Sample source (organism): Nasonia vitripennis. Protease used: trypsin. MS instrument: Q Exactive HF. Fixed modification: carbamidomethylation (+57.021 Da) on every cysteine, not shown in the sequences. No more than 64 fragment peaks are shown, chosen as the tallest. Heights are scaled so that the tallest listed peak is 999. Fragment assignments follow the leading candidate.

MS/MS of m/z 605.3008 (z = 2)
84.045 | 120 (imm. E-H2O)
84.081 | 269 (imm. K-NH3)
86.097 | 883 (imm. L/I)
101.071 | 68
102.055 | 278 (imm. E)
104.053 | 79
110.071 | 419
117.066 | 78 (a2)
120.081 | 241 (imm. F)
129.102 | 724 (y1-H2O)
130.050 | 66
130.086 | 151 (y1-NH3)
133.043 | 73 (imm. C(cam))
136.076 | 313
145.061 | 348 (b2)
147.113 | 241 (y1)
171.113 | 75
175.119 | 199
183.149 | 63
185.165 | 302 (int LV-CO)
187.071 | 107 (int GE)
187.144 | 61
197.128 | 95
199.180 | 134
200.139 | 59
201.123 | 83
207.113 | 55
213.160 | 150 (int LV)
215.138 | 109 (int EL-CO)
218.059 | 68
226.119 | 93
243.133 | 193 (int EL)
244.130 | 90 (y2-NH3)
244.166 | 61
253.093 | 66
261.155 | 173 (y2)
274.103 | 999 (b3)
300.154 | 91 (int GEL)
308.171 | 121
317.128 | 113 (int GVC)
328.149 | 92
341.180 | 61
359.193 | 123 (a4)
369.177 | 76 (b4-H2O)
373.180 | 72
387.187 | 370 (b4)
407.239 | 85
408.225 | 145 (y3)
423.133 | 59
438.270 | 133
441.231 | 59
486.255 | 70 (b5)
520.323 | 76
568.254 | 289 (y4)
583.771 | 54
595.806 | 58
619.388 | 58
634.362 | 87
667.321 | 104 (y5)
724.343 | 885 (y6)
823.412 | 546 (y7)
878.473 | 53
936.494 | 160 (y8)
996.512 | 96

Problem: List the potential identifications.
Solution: {"SGELVGVCFNK": "almost certain"}

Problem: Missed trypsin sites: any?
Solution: None.

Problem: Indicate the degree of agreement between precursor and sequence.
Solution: The calculated m/z is 605.3003, so the error is +0.9 ppm.

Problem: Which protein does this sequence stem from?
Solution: N-acetyltransferase domain-containing protein (107980479, A0A7M7IYY3), residues 75 to 85.

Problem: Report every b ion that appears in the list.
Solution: b2, b3, b4 and b5.